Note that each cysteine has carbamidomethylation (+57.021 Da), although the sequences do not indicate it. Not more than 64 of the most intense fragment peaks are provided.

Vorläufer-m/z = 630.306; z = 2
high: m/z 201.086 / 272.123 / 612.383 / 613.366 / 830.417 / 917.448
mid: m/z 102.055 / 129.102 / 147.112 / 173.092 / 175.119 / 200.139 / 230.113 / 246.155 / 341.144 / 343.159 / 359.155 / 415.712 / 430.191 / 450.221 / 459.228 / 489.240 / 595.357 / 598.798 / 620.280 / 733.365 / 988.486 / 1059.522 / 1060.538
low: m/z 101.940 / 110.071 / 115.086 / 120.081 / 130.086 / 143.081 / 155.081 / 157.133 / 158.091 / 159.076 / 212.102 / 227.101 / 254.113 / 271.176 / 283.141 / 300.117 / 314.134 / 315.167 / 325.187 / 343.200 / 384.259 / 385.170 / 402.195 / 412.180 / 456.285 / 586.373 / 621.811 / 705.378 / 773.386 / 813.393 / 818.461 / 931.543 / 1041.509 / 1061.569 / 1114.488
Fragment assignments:
175.119: y1
246.155: y2
489.240: y4
620.280: y5
733.365: y6
830.417: y7
415.712: y7 2+
917.448: y8
459.228: y8 2+
988.486: y9
1059.522: y10
201.086: b2
272.123: b3
343.159: b4
430.191: b5
158.091: y1-NH3
813.393: y7-NH3
450.221: y8-H2O 2+
1041.509: y10-H2O
254.113: b3-H2O
412.180: b5-H2O
173.092: a2
315.167: a4
402.195: a5
115.086: internal-AA-CO
143.081: internal-AA
159.076: internal-AS
212.102: internal-AAS-H2O
230.113: internal-AAS
359.155: internal-EAAS
102.055: imm(E)
Putative peptide: AEAASPLMNEAR, high
Formula: C51H86N16O19S
Calculated monoisotopic mass: 1258.5976 Da
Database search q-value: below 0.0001
Protein match: Arginine--tRNA ligase (argS, A0A6N2UXY6)
Protein positions: 232-243
Stretches of unproven order: A1-E2, N9-E10

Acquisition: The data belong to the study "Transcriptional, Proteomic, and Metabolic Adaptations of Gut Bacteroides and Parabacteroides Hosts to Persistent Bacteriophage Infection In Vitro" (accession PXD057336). The sample was digested using trypsin. The peptide ions were fragmented by HCD; the mass spectrometer was Orbitrap Exploris 480.